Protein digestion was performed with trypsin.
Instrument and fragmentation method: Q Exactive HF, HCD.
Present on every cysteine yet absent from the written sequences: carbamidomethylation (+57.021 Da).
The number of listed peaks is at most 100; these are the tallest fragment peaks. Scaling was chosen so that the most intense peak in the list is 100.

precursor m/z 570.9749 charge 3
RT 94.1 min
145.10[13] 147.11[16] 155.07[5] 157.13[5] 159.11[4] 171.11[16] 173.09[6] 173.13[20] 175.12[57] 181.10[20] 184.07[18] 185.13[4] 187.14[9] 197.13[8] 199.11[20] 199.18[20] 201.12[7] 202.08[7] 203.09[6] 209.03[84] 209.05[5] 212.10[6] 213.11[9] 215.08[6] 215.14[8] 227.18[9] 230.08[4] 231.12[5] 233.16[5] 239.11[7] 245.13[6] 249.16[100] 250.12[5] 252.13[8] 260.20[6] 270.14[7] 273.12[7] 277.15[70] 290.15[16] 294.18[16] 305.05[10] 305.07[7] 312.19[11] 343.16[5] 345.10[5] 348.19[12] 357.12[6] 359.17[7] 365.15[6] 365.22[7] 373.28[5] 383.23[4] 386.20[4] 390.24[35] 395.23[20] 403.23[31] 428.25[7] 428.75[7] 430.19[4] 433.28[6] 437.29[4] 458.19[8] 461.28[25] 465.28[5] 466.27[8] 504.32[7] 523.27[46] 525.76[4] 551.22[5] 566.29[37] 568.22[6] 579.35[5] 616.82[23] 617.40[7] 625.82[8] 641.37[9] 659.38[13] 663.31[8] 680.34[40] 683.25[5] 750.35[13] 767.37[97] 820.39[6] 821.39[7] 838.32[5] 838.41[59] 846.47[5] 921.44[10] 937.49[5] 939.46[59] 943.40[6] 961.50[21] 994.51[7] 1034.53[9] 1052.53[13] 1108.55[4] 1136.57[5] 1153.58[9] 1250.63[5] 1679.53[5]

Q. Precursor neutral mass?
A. 1709.903 Da = 3 × (m/z − 1.00728).

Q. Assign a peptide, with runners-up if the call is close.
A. IYLAPTLTASNYLDR
Posterior probability: 0.99

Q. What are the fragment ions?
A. {"a2": 249.16, "y6": 767.37, "b2": 277.15, "y8": 939.46, "y7": 838.41, "y1": 175.12, "y5": 680.34, "y4": 566.29, "b3": 390.24, "y3": 403.23, "b4": 461.28, "y11-H2O++": 616.82, "internal PT-H2O": 181.10, "internal PT": 199.11, "internal SN-H2O": 184.07, "internal PT-CO": 171.11, "y2": 290.15, "internal PTL-H2O": 294.18, "y9": 1052.53, "b6": 659.38, "internal TA-CO": 145.10, "y6-NH3": 750.35, "internal YLA": 348.19, "internal PTL": 312.19, "y8-H2O": 921.44, "y10": 1153.58, "y9-H2O": 1034.53, "b6-H2O": 641.37, "internal TL-CO": 187.14, "internal APT-H2O": 252.13, "internal TL": 215.14, "internal TL-H2O": 197.13, "y5-NH3": 663.31, "y11++": 625.82, "internal SN": 202.08, "internal APT": 270.14, "y2-NH3": 273.12, "y7-NH3": 821.39, "internal TA": 173.09, "a4": 433.28, "y7-H2O": 820.39, "internal SNY": 365.15, "y11": 1250.63, "y10-NH3": 1136.57, "internal LA-CO": 157.13, "internal LAPT": 383.23, "internal LA": 185.13, "y3-NH3": 386.20}

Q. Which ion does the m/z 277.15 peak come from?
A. m/z 277.15, ion b2, the first 2 residues (IY), charge 1+.

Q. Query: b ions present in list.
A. b2, b3, b4 and b6.

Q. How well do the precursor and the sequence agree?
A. Calculation gives m/z 570.9736, hence an error of +2.4 ppm.